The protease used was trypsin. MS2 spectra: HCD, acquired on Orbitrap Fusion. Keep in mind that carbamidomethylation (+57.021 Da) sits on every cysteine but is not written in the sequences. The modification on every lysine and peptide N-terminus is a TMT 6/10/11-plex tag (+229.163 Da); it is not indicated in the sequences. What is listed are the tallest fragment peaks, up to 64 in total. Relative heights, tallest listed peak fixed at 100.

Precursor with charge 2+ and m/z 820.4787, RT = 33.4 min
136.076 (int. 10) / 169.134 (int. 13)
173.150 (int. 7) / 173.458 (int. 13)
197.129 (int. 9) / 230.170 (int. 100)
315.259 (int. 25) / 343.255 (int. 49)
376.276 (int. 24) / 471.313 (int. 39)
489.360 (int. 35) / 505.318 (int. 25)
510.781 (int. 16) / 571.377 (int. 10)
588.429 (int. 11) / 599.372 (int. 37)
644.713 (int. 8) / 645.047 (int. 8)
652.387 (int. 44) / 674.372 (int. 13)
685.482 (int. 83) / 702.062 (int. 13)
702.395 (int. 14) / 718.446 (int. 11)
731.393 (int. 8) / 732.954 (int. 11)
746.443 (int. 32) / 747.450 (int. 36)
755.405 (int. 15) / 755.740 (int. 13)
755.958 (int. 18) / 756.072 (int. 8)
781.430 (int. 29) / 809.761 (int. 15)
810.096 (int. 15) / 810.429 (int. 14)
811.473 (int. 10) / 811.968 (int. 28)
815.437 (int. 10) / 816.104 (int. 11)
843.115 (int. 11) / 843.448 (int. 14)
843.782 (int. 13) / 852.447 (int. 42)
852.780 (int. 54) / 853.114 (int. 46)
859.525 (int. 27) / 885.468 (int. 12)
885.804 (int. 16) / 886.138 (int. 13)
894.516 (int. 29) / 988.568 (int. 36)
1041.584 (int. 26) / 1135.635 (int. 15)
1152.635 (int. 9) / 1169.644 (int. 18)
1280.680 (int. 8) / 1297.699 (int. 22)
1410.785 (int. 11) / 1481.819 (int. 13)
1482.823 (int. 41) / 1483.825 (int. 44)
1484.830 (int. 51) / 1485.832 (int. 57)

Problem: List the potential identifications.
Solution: LQQFLEFKE
P(correct): 99%

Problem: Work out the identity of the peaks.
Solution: 505.318 y2+ | 652.387 y3+ | 781.430 y4+ | 894.516 y5+ | 1041.584 y6+ | 1169.644 y7+ | 1297.699 y8+ | 343.255 b1+ | 471.313 b2+ | 599.372 b3+ | 746.443 b4+ | 859.525 b5+ | 988.568 b6+ | 1135.635 b7+ | 1280.680 y8-NH3+ | 315.259 a1+ | 571.377 a3+ | 718.446 a4+ | 811.473 prec-H2O++ | 811.968 prec-NH3++ | 230.170 whole tag

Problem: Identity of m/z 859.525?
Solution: The peak at m/z 859.525 is b5+: the first 5 residues (LQQFL), charge 1+.

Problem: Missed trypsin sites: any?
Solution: After K8; 1 in total.